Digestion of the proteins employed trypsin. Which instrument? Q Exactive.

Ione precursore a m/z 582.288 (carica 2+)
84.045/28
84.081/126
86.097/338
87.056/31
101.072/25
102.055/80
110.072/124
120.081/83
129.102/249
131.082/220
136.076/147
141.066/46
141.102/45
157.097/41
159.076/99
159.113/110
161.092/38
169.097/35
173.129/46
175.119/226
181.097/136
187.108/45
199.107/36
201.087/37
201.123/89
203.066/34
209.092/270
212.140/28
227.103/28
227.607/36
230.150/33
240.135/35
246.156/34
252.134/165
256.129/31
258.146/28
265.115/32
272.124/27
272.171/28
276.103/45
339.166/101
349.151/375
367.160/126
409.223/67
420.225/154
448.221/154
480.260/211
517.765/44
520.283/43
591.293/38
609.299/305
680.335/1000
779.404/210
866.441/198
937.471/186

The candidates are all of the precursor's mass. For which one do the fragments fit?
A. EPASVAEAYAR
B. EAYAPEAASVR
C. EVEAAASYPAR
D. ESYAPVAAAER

Select A (EPASVAEAYAR). The counts of b and y ions that match are 11 for A, 3 for B, 3 for C and 2 for D.

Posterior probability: 0.99
Interpreted peaks: 84.05 (E-H2O immonium) | 102.06 (a1) | 131.08 (internal AS-CO) | 136.08 (Y immonium) | 141.07 (internal AS-H2O) | 141.10 (internal PA-CO) | 159.08 (internal AS) | 159.11 (internal SV-CO) | 169.10 (internal PA) | 175.12 (y1) | 187.11 (internal SV) | 199.11 (a2) | 201.09 (internal AE) | 209.09 (b2-H2O) | 227.10 (b2) | 240.14 (internal ASV-H2O) | 246.16 (y2) | 256.13 (internal PAS) | 258.15 (internal ASV) | 272.12 (internal AEA) | 367.16 (b4-H2O) | 409.22 (y3) | 480.26 (y4) | 517.77 (y10(2+)) | 591.29 (y5-H2O) | 609.30 (y5) | 680.34 (y6) | 779.40 (y7) | 866.44 (y8) | 937.47 (y9)